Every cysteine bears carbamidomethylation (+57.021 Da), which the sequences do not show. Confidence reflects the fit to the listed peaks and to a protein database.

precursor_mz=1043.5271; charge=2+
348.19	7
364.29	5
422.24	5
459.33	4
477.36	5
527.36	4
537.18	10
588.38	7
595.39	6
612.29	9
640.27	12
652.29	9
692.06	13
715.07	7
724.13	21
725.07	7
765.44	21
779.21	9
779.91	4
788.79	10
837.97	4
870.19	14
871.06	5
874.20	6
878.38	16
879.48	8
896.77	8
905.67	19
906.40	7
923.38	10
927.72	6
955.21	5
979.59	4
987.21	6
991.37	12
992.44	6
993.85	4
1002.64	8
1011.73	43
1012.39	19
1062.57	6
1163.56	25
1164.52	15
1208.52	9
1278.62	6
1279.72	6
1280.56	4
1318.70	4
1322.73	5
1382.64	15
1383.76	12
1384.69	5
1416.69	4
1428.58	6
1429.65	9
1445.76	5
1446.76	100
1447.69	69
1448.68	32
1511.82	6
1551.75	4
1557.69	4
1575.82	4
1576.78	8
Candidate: LYAYEPADTALLLDN[+0.9840]M[+15.9949]KK (confidence 0.98)
Modified residues: deamidation on N15 and oxidation on M16
Elemental formula: C94H148N20O31S
Bond coverage: 13 of 17
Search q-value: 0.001
Protein: Anterior gradient protein 2 homolog (AGR2, O95994)
Organism: Homo sapiens
Observed mass: 2085.040 Da
Residues the ladder does not order: L1-Y2, P6-A7, M16-K18
Marked peaks: b3 = 348.19, y3 = 422.24, y4 = 537.18, a5 = 612.29, b5 = 640.27, y5 = 652.29, y13²⁺ = 724.13, y6 = 765.44, y14²⁺ = 788.79, y15²⁺ = 870.19, y7 = 878.38, y7 iso1 = 879.48, y16²⁺ = 905.67, b8 = 923.38, y8 = 991.37, y8 iso1 = 992.44, y9 = 1062.57, y10 = 1163.56, y10 iso1 = 1164.52, b11 = 1208.52, y11 = 1278.62, b13-H2O = 1416.69, y13-NH3 = 1429.65, y13 = 1446.76, y13 iso1 = 1447.69, y14-H2O = 1557.69, y14 = 1575.82

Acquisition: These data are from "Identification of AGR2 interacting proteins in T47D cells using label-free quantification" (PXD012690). Organism(s): Homo sapiens. Sample details: strain: T47D; material: cell lysate pull-down eluate; medium: DMEM high glucose with 10% fetal bovine serum. The digest was prepared with trypsin. How were the spectra acquired? On LTQ Orbitrap Velos, using CID. Low-resolution MS/MS; allow 0.5 m/z on fragment masses.